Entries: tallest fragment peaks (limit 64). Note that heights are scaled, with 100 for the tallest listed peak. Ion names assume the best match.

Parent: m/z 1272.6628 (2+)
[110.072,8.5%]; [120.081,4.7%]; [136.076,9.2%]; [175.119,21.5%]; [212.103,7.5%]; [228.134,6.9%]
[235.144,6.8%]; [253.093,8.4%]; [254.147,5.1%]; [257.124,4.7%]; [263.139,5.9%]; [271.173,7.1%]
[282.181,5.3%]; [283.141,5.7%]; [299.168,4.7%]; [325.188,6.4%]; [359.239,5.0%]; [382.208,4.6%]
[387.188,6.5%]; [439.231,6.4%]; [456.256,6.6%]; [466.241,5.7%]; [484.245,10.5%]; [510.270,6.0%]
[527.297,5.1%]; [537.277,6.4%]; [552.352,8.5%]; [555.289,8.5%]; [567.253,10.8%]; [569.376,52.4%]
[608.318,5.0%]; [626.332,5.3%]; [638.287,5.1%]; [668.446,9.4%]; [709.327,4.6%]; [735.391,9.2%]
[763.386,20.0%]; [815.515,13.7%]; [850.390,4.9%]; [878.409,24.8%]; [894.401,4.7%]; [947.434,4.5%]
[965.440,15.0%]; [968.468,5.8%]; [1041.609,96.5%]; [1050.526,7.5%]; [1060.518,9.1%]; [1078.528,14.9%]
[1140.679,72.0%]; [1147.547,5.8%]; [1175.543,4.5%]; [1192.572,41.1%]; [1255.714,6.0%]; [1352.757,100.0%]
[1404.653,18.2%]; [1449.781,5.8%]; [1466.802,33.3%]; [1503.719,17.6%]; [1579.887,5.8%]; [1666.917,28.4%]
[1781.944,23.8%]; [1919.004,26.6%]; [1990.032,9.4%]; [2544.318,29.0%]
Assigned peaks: 175.119 y_1, 359.239 y_3, 569.376 y_5, 668.446 y_6, 815.515 y_7, 1041.609 y_9, 1140.679 y_10, 1255.714 y_11, 1352.757 y_12, 1466.802 y_13, 1579.887 y_14, 1666.917 y_15, 1781.944 y_16, 1919.004 y_17, 1990.032 y_18, 228.134 b_3, 299.168 b_4, 555.289 b_8, 626.332 b_9, 763.386 b_10, 878.409 b_11, 965.440 b_12, 1078.528 b_13, 1192.572 b_14, 1404.653 b_16, 1503.719 b_17, 271.173 y_2-17, 552.352 y_5-17, 1449.781 y_13-17, 466.241 b_7-18, 537.277 b_8-18, 608.318 b_9-18, 947.434 b_12-18, 1060.518 b_13-18, 1175.543 b_14-17, 527.297 a_8, 735.391 a_10, 1050.526 a_13, 2544.318 p, 212.103 internal NP, 253.093 internal HD, 257.124 internal AGGA, 282.181 internal PLA, 325.188 internal LNP, 110.072 imm(H), 120.081 imm(F)
Peptide: GGLAGGAAAHDSLNPDVPEFVPLALR (almost certain)
Formula: C113H178N32O35 | Calculated monoisotopic mass: 2543.3132 Da | Mass error: -0.9 ppm | Explained intensity: 88% | Measured neutral mass: 2543.311 Da | Stretches of unproven order: G1-L3, G5-A8, P18-E19, P22-L23, A24-L25

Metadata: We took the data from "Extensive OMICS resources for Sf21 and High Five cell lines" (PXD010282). The study's record names Spodoptera frugiperda and Trichoplusia ni. The protein sample was treated with trypsin for digestion. Fragment m/z values are singly charged equivalents where a charge could be assigned, and as recorded otherwise.